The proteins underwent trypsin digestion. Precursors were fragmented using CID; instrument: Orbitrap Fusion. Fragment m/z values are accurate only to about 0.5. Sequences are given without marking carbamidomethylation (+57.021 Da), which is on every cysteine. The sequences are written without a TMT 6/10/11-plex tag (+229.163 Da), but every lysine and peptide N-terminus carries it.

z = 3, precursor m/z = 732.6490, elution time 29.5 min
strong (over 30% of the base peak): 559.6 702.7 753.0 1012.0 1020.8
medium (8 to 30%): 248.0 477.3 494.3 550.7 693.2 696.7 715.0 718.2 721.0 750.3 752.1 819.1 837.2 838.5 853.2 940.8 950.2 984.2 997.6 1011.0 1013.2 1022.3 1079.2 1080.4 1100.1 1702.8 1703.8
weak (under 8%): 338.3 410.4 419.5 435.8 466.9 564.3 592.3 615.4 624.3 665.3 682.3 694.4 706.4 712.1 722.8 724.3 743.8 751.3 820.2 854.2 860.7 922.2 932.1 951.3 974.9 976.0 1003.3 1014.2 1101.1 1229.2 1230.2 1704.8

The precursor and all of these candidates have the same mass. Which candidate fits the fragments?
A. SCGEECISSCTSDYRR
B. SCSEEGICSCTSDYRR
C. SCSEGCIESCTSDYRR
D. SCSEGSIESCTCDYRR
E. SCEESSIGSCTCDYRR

(D)
The number of matched b and y ions is 9 for A, 11 for B, 13 for C, 17 for D and 11 for E.

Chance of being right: 99%
Matched peaks: 494.3 (y3), 248.0 (y3²⁺), 435.8 (y6²⁺), 559.6 (y8²⁺), 940.8 (y15²⁺), 564.3 (b3), 693.2 (b4), 750.3 (b5), 837.2 (b6), 950.2 (b7), 1079.2 (b8), 1702.8 (b13), 592.3 (y4-NH3), 853.2 (y6-NH3), 1013.2 (y7-NH3), 819.1 (b6-H2O), 550.7 (y8-NH3²⁺ or y8-H2O²⁺), 715.0 (y11-H2O²⁺ or y11-NH3²⁺), 752.1 (y12²⁺ or y5-NH3), 694.4 (b4+i), 820.2 (b6-H2O+i), 854.2 (y6-NH3+i), 951.3 (b7+i), 1014.2 (y7-NH3+i), 1703.8 (b13+i)